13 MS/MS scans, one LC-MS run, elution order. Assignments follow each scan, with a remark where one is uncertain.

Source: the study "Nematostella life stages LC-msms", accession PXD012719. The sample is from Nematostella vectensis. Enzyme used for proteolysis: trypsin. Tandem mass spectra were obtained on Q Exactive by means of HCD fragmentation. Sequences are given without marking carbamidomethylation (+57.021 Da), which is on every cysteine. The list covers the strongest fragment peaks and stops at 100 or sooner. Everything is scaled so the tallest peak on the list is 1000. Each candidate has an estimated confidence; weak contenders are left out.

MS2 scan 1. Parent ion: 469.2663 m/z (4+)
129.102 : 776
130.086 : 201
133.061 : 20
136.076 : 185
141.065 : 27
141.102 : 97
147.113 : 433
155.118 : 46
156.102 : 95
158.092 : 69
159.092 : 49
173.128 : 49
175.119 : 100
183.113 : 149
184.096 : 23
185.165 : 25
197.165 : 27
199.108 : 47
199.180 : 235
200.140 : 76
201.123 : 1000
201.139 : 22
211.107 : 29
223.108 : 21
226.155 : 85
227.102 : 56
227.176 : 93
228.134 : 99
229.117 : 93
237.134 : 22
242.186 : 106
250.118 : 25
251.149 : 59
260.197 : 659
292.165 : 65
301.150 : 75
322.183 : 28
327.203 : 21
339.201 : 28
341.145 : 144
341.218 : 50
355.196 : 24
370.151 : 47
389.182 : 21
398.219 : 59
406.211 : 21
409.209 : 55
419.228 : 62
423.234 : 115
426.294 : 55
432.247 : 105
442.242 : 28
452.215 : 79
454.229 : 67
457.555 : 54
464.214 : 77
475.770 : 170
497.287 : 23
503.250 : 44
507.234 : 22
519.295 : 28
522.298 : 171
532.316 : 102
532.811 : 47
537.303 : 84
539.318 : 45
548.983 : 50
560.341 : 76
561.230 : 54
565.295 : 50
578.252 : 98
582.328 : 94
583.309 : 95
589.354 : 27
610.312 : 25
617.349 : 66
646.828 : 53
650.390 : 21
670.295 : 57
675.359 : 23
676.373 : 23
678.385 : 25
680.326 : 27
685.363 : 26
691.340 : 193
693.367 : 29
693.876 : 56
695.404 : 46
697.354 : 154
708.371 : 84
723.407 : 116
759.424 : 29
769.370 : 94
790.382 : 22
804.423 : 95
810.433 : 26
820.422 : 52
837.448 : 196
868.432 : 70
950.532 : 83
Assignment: DIKPENLLLNYKGDIK isolated at M+1
Conf.: 99%
Also possible: none found
Annotated peaks:
129.102 y1-H2O
130.086 y1-NH3
136.076 imm. Y
147.113 y1
199.108 internal PE-CO
199.180 internal LL-CO
200.140 internal NL-CO
201.123 a2
211.107 b2-H2O
226.155 internal KP
227.102 internal PE
227.176 internal LL
228.134 internal NL
229.117 b2
242.186 y2-H2O
260.197 y2
292.165 internal YK
301.150 internal KGD
339.201 b3-H2O
341.145 internal PEN
341.218 internal NLL
355.196 internal KPE
406.211 internal NYK
419.228 y7 2+
432.247 y4
454.229 internal PENL
464.214 internal YKGD
475.770 y8 2+
519.295 internal LNYK
532.316 y9 2+
548.983 y14 3+
560.341 y5
565.295 b5-H2O
583.309 b5
680.326 b6-NH3
697.354 b6
723.407 y6
810.433 b7
820.422 y7-NH3
837.448 y7
950.532 y8

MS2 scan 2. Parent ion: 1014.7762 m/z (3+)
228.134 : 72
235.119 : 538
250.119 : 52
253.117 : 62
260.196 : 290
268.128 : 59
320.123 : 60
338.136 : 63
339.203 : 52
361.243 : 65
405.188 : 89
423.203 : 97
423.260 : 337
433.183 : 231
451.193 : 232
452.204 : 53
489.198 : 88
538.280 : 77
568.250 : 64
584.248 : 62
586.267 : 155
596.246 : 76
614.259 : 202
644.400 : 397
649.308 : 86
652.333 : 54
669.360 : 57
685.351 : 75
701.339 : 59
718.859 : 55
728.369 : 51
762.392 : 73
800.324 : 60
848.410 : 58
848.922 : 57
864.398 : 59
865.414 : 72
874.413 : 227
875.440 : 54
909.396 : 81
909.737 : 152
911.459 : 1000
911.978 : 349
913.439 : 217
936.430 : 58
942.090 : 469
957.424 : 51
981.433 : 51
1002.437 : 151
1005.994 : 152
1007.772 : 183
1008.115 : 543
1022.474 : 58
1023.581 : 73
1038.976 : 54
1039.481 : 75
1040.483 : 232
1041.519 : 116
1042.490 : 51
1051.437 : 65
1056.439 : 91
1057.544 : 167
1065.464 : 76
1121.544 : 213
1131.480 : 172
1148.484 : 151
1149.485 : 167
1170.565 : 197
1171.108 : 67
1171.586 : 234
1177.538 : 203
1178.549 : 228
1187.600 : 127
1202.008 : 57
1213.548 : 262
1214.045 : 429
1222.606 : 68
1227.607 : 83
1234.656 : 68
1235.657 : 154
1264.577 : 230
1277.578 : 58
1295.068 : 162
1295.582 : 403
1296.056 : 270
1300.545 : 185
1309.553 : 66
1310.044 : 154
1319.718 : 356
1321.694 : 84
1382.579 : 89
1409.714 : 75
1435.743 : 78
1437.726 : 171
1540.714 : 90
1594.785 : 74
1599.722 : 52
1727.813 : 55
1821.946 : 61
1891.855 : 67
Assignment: ESPHYGEYSVYSTFQSHEPEFDYLK isolated at M+3
Conf.: 65%
Also possible: ESPHYGEYSVYSTFQ[Deamidated]SHEPEFDYLK isolated at M+2, probability 25%
Annotated peaks, taking the likeliest candidate:
260.196 y2
423.260 y3
433.183 b4-H2O
451.193 b4
489.198 internal PEFD
538.280 y4
584.248 internal PHYGE
596.246 b5-H2O
614.259 b5
685.351 y5
800.324 b7
864.398 y14 2+
911.459 y7
1007.772 parent-H2O 3+
1008.115 parent-NH3 3+
1022.474 y8-H2O
1038.976 y17 2+
1039.481 y17 2+ 13C
1040.483 y8
1056.439 b18-NH3 2+
1131.480 b10-H2O
1149.485 b10
1177.538 y9
1178.549 y9 13C
1213.548 y20 2+
1214.045 y20 2+ 13C
1264.577 y10
1295.068 y21 2+
1300.545 b22-NH3 2+
1727.813 y14

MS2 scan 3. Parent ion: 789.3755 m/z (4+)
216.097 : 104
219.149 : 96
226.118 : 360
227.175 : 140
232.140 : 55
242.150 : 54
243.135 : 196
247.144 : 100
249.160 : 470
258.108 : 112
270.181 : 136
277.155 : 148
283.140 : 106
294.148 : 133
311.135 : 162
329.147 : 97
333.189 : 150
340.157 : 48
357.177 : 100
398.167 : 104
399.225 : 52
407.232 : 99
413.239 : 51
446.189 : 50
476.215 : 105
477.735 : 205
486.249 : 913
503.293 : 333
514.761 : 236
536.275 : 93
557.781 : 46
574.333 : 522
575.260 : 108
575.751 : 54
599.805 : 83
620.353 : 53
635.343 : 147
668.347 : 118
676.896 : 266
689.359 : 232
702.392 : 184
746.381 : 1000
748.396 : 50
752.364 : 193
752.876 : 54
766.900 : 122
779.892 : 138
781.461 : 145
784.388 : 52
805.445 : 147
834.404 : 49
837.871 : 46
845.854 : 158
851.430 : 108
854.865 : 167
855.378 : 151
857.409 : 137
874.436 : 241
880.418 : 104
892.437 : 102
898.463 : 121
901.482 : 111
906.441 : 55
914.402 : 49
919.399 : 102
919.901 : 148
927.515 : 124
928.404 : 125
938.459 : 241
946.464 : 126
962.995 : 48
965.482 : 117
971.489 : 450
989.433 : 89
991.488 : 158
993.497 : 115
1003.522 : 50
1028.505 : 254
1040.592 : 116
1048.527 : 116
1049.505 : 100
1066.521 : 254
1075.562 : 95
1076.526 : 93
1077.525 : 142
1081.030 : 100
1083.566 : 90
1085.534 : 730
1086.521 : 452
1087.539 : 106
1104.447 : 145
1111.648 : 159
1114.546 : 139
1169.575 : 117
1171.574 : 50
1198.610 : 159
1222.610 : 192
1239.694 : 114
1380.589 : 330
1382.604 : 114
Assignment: YIDNDTVYHMQPSGSFVIGGPQGDAGLTGR isolated at M+2
Conf.: 99%
Also possible: none found
Annotated peaks:
219.149 internal FV-CO
226.118 internal QP
232.140 y2
242.150 internal AGL
247.144 internal FV
249.160 a2
270.181 internal VIG
277.155 b2
283.140 internal GPQ
329.147 internal PSGS
333.189 y3
357.177 internal DAGL
398.167 internal PQGD
476.215 internal PSGSF
477.735 y10-NH3 2+
486.249 y10 2+
503.293 y5
514.761 y11 2+
574.333 y6
599.805 y13 2+
689.359 y7
746.381 y8
845.854 b15-H2O 2+
854.865 b15 2+
857.409 y9-NH3
874.436 y9
919.399 b16-H2O 2+
919.901 b16-H2O 2+ 13C
928.404 b16 2+
971.489 y10
1028.505 y11
1076.526 y22-NH3 2+
1085.534 y12
1198.610 y13
1380.589 b11

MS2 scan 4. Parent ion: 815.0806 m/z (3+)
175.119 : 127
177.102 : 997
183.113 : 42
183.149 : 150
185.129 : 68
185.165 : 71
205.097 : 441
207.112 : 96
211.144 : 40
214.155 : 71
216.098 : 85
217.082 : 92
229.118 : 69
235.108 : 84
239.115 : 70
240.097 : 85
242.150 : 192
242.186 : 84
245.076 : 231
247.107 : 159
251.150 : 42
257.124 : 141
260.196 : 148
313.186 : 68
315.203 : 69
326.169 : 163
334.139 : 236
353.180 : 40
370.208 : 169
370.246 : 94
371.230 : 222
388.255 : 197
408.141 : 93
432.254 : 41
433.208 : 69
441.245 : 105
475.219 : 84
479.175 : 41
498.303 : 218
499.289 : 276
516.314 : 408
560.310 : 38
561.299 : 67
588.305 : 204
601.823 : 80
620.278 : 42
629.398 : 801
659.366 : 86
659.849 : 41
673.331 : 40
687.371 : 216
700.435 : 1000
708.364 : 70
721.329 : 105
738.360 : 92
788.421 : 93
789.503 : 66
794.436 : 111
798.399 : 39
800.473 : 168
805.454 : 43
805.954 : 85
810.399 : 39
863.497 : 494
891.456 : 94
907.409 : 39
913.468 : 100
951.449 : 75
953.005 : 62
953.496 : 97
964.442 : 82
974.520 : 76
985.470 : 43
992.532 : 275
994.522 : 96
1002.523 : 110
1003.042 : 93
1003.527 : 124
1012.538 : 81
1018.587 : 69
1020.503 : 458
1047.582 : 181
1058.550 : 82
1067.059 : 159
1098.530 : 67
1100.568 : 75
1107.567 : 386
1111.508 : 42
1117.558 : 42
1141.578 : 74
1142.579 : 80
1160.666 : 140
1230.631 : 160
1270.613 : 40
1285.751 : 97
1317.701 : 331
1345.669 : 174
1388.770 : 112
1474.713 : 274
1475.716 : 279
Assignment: not identified

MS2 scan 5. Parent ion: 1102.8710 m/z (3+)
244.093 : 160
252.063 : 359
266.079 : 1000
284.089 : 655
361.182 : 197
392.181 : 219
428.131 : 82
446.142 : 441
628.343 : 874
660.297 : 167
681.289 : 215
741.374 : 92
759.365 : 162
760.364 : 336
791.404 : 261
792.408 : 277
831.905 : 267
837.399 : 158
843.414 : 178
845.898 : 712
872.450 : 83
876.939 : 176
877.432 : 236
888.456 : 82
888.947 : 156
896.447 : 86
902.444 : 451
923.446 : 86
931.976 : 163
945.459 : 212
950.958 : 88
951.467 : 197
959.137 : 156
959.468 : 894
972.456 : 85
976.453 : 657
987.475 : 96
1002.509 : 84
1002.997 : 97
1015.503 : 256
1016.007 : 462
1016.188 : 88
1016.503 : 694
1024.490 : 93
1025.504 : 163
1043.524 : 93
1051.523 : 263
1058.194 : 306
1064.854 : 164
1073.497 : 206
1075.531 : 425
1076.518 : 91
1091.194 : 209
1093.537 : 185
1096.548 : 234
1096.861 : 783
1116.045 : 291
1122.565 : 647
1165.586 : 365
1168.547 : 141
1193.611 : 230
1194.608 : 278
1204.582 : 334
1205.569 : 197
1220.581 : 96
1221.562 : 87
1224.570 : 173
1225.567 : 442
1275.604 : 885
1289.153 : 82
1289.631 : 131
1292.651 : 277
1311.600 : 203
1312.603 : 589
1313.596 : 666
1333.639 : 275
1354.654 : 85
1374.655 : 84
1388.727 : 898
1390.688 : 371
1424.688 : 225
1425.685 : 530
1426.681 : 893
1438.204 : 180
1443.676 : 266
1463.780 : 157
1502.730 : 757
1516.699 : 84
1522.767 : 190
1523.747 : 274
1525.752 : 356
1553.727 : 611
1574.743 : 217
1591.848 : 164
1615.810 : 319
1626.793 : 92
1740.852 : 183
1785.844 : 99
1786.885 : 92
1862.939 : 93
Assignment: IDDEEKIETEQLPEDTKGIPEFWLTAMK isolated at M+1
Conf.: 60%
Also possible: other, probability 40%
Annotated peaks:
843.414 b7
923.446 y16-NH3 2+
931.976 y16 2+
972.456 b8
1025.504 y8
1043.524 y18-H2O 2+
1064.854 y27 3+
1073.497 b9
1096.548 parent-H2O 3+
1096.861 parent-NH3 3+
1122.565 y9
1205.569 b21 2+
1292.651 y11
1312.603 b11-H2O
1313.596 b11-NH3
1425.685 b12-H2O
1426.681 b12-NH3
1443.676 b12
1862.939 y16

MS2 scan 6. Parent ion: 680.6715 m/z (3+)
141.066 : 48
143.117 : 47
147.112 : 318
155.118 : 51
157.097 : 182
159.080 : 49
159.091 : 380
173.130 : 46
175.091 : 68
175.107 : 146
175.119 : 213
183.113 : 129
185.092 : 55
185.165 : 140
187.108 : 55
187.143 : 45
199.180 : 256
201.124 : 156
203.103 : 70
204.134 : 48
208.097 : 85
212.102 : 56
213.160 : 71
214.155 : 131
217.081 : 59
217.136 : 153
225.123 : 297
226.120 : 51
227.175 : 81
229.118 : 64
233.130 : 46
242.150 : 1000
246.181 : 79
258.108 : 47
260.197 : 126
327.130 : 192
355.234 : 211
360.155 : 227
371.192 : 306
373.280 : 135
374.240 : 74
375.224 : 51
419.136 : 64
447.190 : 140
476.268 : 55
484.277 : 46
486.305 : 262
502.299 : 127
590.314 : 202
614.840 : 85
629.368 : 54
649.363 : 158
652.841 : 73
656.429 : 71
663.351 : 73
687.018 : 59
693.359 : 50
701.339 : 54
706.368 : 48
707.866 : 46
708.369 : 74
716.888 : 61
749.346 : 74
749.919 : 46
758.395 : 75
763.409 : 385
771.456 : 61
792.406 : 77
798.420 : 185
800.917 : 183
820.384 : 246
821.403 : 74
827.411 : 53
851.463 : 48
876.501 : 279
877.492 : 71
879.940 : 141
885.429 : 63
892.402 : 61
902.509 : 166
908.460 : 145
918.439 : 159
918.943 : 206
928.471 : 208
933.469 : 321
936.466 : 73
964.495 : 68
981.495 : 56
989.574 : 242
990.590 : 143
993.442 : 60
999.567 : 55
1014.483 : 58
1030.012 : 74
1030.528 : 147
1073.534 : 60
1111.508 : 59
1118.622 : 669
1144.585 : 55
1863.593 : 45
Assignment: FSWAQGTNTILADEMGLGK isolated at M+1
Conf.: 90%
Also possible: none found
Annotated peaks:
147.112 y1
159.091 imm. W
187.108 y2-NH3
204.134 y2
374.240 y4
749.346 y7
820.384 y8
892.402 b8
933.469 y9
993.442 b9

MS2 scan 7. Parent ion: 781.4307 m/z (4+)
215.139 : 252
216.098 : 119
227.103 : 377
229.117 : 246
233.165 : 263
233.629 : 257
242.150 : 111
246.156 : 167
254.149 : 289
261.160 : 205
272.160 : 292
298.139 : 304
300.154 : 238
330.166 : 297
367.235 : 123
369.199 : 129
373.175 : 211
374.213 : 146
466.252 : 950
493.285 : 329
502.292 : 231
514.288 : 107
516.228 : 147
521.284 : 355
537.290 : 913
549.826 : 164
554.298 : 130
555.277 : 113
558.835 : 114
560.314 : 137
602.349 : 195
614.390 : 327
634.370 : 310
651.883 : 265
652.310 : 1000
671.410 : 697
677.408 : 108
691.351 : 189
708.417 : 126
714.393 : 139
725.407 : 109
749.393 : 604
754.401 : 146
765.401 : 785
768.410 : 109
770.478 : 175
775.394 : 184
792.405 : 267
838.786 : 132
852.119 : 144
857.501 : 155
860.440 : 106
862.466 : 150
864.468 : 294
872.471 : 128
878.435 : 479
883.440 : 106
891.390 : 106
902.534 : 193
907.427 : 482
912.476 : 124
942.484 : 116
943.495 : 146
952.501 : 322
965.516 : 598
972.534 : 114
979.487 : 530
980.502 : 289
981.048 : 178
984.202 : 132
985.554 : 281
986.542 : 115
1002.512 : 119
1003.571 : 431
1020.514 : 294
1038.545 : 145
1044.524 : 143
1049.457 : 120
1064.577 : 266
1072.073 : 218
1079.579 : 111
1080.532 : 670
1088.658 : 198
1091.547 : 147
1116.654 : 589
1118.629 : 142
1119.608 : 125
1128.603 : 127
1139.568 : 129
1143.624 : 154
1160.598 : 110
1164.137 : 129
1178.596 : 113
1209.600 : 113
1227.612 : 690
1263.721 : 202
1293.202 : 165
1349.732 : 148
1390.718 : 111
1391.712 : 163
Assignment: GITIDIALWKFETLKYYVTVIDAPGHR isolated at M+3
Conf.: 90%
Also possible: none found
Annotated peaks:
233.629 y4 2+
254.149 b3-H2O
272.160 b3
300.154 internal DIA
330.166 internal TID
367.235 b4-H2O
369.199 y3
466.252 y4
537.290 y5
554.298 internal KYYV
652.310 y6
765.401 y7
864.468 y8
965.516 y9
1064.577 y10
1119.608 b19-H2O 2+
1128.603 b19 2+
1390.718 y12
1391.712 y12 13C

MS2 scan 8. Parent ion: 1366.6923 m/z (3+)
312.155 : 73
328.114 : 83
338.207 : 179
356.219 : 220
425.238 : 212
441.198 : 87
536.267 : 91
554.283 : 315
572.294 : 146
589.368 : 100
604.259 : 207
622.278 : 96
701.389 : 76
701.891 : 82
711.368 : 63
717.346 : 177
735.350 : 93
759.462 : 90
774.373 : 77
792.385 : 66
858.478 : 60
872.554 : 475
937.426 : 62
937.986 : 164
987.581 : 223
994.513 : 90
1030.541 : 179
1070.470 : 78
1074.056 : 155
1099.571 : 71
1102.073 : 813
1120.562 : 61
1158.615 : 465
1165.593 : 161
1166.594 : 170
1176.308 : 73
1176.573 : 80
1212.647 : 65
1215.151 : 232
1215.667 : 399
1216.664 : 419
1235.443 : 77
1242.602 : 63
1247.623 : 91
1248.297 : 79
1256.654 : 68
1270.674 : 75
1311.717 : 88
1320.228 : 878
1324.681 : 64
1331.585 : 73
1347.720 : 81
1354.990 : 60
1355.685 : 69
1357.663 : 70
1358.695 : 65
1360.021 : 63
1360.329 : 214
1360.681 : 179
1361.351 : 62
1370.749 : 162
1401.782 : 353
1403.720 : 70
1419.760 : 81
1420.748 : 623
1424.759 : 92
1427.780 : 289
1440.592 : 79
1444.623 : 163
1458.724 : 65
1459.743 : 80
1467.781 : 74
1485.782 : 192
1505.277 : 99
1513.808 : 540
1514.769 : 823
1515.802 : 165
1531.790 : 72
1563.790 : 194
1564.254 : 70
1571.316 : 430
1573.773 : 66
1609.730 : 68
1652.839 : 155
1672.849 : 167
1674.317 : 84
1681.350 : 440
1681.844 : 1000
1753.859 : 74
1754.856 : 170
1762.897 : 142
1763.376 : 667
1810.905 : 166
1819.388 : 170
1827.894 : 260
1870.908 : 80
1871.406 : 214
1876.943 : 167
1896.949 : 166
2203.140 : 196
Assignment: ELLSEYGYDGDNTPIIIGSALCALEGKNDDLGINSIKK isolated at M+2
Conf.: 99%
Also possible: none found
Annotated peaks:
338.207 b3-H2O
356.219 b3
425.238 b4-H2O
554.283 b5-H2O
572.294 b5
589.368 y5
701.389 y13 2+
701.891 y13 2+ 13C
717.346 b6-H2O
735.350 b6
759.462 y7
774.373 b7-H2O
792.385 b7
872.554 y8
937.426 b8-H2O
937.986 y17 2+
987.581 y9
994.513 y18 2+
1070.470 b9
1102.073 y21 2+
1158.615 y22 2+
1215.151 y23 2+
1216.664 y11
1247.623 y35 3+
1311.717 y25-NH3 2+
1320.228 y25 2+
1360.021 parent-H2O 3+
1360.329 parent-NH3 3+
1370.749 y26 2+
1401.782 y13
1427.780 y27 2+
1440.592 b13-NH3
1505.277 y29-NH3 2+
1513.808 y29 2+
1571.316 y30 2+
1652.839 y31 2+
1672.849 y32-NH3 2+
1681.350 y32 2+
1681.844 y32 2+ 13C
1753.859 y33-H2O 2+
1762.897 y33 2+
1870.908 y35 2+
1871.406 y35 2+ 13C
2203.140 y21

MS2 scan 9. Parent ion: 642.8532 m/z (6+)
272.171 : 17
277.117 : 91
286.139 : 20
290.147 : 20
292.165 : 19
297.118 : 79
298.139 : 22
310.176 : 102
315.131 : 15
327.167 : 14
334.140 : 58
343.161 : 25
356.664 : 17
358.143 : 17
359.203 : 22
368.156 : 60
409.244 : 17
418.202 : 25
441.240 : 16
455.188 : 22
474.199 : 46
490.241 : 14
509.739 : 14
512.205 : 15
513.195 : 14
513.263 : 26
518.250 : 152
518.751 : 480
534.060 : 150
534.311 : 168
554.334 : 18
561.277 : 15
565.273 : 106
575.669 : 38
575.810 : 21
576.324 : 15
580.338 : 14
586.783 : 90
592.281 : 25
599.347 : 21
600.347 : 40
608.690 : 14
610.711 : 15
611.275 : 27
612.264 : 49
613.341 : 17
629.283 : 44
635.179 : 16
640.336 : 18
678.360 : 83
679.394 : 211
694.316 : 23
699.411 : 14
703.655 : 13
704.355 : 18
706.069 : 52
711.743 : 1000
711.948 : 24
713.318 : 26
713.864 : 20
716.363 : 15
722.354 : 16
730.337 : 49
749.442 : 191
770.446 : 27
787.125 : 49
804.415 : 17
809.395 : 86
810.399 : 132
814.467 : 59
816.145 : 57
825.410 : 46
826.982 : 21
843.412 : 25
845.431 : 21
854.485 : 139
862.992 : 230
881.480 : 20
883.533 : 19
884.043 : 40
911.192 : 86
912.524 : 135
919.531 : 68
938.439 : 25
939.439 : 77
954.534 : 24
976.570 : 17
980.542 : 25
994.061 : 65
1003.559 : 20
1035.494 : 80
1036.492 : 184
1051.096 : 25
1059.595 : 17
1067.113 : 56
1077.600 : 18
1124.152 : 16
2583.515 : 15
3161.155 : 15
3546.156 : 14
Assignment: EANASGVTLFEGLDSILPPSRPSGLPLRLPLQDVYK isolated at M+2
Conf.: 90%
Also possible: none found
Annotated peaks:
286.139 internal GLD
292.165 y2-H2O
297.118 b3-H2O
310.176 y2
315.131 b3
334.140 internal FEG
343.161 internal QDV
368.156 b4-H2O
409.244 y3
455.188 b5-H2O
512.205 b6-H2O
513.195 b6-NH3
611.275 b7-H2O
612.264 b7-NH3
629.283 b7
679.394 y18 3+
711.743 y19 3+
713.318 b8-NH3
716.363 internal PLQDVY
730.337 b8
749.442 y20 3+
787.125 y21 3+
816.145 y22 3+
825.410 b9-H2O
843.412 b9
845.431 y7-NH3
854.485 y23 3+
911.192 y25 3+
1067.113 y19 2+

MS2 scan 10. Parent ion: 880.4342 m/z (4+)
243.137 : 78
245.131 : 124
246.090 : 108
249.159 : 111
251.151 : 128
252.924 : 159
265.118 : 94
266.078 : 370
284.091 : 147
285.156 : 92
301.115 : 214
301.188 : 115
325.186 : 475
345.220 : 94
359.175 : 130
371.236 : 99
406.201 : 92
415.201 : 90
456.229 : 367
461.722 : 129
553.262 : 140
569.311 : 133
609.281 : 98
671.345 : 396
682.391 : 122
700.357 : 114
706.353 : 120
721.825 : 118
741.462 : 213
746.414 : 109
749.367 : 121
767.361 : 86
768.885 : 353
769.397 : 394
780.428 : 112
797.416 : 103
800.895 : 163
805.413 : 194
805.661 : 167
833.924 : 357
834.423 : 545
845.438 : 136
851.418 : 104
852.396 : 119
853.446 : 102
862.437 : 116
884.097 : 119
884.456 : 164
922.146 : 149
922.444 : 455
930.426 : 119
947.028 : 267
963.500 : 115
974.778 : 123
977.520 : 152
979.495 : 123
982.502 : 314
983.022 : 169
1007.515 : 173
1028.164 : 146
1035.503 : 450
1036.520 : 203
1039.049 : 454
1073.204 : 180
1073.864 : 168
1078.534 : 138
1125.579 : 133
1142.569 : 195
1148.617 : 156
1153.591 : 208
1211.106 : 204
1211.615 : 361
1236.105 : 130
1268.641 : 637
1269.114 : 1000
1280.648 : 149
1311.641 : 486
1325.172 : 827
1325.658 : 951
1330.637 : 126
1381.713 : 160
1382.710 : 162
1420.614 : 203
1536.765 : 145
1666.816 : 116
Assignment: DGQPLNMILDDGGDLTN[Deamidated]LVHEKYTQYLEGIR
Conf.: 45%
Also possible: DGQPLN[Deamidated]MILDDGGDLTNLVHEKYTQYLEGIR, probability 25%; DGQPLNMILDDGGDLTNLVHEKYTQYLEGIR isolated at M+1, probability 20%
Annotated peaks, taking the likeliest candidate:
284.091 b3-NH3
301.115 b3
325.186 internal PLN
345.220 y3
359.175 internal LNM
456.229 internal PLNM
569.311 internal PLNMI
682.391 internal PLNMIL
700.357 y11 2+
768.885 y12 2+
851.418 b8-H2O
852.396 b8-NH3
884.097 y23 3+
982.502 b9
983.022 y16 2+
1125.579 y19 2+
1142.569 y9
1211.615 y21 2+
1269.114 y22 2+
1325.658 y23 2+
1381.713 y11-H2O
1382.710 y11-NH3
1536.765 y12

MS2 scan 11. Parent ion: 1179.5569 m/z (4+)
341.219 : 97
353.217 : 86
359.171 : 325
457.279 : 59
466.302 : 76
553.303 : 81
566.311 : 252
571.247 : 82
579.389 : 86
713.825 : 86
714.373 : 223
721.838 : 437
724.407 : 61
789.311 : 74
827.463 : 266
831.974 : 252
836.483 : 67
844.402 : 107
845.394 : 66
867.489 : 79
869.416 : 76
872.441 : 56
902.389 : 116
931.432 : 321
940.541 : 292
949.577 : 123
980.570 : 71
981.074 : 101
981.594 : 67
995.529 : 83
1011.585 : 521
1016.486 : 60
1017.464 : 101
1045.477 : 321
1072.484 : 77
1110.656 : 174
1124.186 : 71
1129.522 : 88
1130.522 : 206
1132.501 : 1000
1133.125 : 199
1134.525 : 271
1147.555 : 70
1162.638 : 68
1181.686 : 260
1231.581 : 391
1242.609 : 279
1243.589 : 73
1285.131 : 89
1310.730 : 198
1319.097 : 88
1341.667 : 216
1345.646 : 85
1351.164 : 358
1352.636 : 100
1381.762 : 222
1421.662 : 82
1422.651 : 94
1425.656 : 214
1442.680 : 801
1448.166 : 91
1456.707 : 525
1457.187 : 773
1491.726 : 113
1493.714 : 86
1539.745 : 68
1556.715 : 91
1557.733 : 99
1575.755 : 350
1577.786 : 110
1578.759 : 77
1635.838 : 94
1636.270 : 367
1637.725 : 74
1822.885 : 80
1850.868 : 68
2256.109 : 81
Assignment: YDTDFFILDKYPLCIRPFYTMPDPFNPNVSNSYDMFIR isolated at M+3
Conf.: 90%
Also possible: none found
Annotated peaks:
359.171 internal PFN
566.311 y4
721.838 y12 2+
789.311 b6
844.402 y6
902.389 b7
931.432 y7
1045.477 y8
1072.484 y18 2+
1130.522 b9
1132.501 y9
1231.581 y10
1285.131 b20 2+
1421.662 b11
1425.656 y12-NH3
1442.680 y12
1448.166 b23-NH3 2+
1456.707 b23 2+
1556.715 y13
1578.759 b25 2+

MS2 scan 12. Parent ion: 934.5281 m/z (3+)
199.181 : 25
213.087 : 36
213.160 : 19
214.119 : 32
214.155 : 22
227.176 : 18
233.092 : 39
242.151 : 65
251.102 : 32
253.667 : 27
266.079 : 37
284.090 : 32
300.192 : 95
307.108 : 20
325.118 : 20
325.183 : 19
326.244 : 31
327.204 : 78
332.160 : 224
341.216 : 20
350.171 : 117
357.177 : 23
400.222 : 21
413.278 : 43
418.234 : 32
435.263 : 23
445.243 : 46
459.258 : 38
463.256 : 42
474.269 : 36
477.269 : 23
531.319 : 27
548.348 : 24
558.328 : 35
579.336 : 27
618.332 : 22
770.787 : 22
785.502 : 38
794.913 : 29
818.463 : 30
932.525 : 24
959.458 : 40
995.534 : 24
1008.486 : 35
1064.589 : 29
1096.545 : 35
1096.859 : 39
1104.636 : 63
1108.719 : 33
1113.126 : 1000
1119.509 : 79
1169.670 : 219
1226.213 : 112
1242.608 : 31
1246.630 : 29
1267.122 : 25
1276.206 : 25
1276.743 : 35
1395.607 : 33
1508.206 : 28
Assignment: YSVLLPTYNERENLPLIVWLIVR isolated at M+1
Conf.: 90%
Also possible: none found
Annotated peaks:
199.181 internal LL-CO
213.160 internal VL
227.176 internal LL
233.092 b2-H2O
251.102 b2
300.192 internal SVL
326.244 internal VLL
332.160 b3-H2O
350.171 b3
357.177 internal ENL
413.278 internal SVLL
435.263 a4
445.243 b4-H2O
463.256 b4
558.328 b5-H2O
785.502 y6
932.525 y15 2+
1064.589 y17 2+
1108.719 y9
1113.126 y18 2+
1169.670 y19 2+
1226.213 y20 2+

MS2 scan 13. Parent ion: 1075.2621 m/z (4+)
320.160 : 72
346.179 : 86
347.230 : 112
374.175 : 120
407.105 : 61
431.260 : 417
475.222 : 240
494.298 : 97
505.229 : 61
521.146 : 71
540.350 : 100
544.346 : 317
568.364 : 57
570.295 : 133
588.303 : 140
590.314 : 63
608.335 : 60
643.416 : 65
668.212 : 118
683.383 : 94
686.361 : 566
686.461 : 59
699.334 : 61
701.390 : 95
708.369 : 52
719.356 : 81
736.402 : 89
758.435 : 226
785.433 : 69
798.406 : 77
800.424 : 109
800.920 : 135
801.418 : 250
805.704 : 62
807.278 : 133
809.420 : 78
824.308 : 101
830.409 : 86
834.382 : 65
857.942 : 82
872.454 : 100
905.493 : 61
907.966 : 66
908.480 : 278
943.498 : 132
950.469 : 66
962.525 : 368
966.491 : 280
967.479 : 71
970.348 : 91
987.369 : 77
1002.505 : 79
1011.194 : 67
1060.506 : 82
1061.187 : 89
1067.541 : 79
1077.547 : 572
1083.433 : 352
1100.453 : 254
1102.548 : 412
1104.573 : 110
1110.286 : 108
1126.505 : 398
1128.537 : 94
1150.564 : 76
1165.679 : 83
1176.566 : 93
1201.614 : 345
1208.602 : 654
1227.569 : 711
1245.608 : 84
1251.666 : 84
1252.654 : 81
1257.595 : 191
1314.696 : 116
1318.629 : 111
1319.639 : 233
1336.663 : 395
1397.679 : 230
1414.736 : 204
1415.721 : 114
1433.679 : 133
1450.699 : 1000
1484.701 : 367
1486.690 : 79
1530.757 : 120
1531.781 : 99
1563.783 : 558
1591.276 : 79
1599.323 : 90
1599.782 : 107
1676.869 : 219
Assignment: CDMNFGVYIPPQAASEKVPVFYWLSGLTCTEQNFVTK isolated at M+1
Conf.: 80%
Also possible: CDMNFGVYIPPQ[Deamidated]AASEKVPVFYWLSGLTCTEQNFVTK, probability 10%
Annotated peaks, taking the likeliest candidate:
320.160 internal GVY
347.230 y3
407.105 b3
494.298 y4
521.146 b4
608.335 y5
668.212 b5
699.334 y12 2+
736.402 y6
807.278 b7-NH3
824.308 b7
966.491 y8
970.348 b8-NH3
987.369 b8
1083.433 b9-NH3
1100.453 b9
1102.548 b20 2+
1126.505 y9
1227.569 y10
1257.595 b22 2+
1397.679 y12
1450.699 b25 2+
1484.701 y13
1599.323 y28 2+